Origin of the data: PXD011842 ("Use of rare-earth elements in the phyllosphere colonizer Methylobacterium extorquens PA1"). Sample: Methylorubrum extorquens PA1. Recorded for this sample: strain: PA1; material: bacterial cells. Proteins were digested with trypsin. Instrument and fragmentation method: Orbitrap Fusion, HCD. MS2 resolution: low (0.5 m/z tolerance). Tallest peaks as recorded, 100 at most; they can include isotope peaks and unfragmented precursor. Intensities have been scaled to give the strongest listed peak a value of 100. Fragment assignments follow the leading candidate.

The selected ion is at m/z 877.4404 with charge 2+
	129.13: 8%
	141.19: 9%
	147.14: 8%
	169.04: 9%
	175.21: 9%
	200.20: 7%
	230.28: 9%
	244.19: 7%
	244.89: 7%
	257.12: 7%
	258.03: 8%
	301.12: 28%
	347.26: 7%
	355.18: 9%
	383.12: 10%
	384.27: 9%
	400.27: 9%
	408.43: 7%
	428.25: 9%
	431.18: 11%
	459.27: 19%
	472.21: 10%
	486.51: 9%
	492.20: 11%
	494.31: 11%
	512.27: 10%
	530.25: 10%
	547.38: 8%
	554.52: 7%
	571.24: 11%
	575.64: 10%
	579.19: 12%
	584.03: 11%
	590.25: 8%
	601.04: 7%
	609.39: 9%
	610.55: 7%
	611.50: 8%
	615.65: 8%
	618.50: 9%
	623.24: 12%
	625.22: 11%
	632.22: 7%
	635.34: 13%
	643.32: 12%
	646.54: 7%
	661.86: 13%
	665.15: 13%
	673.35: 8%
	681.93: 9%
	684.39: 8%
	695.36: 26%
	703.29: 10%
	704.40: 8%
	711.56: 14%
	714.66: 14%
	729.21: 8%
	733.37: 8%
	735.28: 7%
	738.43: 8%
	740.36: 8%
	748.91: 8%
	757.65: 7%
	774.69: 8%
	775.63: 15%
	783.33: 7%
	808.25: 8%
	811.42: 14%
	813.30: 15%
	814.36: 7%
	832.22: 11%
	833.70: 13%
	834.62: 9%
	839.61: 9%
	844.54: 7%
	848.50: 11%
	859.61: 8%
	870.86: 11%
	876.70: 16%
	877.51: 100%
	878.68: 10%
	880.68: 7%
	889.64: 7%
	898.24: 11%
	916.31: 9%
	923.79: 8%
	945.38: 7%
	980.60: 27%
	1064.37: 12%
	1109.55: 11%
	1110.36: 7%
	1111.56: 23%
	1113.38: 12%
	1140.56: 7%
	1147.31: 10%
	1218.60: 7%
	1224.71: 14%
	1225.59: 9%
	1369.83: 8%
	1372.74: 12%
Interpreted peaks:
- 129.13: y1-H2O
- 141.19: a2
- 147.14: y1
- 169.04: b2
- 301.12: y3
- 355.18: a4 or y4-NH3
- 383.12: b4
- 486.51: y5
- 512.27: b5-H2O
- 530.25: b5
- 623.24: y6
- 643.32: b6
- 738.43: y7
- 980.60: y10
- 1111.56: y11
- 1224.71: y12
- 1225.59: y12+i
Ranked matches:
1) APTLFIMGANDHNAPGK | 99%
Chemical formula: C77H120N22O23S
Calculated monoisotopic mass: 1752.8617 Da
Mass error: +2.6 ppm
Explained intensity: 19%
Bond coverage: 10 of 16
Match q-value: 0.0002
Order not shown by the fragments: A1-P2, T3-L4, G8-N10, N13-A14, P15-G16